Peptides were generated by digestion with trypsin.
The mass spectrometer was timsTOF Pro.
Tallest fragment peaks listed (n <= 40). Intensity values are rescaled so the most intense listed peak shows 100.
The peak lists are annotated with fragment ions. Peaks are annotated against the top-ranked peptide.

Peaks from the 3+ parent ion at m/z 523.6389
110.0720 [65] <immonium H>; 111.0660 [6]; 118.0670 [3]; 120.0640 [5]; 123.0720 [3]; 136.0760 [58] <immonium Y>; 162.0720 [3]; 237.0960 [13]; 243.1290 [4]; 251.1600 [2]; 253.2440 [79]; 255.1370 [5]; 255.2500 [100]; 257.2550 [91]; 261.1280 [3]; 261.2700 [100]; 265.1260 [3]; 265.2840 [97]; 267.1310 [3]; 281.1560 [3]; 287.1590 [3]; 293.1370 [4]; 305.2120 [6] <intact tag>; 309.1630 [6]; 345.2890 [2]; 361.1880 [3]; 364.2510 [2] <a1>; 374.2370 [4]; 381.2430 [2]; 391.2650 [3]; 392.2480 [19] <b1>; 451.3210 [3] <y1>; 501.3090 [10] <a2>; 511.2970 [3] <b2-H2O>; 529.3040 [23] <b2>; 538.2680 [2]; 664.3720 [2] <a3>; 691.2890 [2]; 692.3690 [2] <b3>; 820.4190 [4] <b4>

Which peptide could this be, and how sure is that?
(+304.21)-SHYQAVQK(+304.21) 0.98

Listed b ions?
b1, b2, b3 and b4.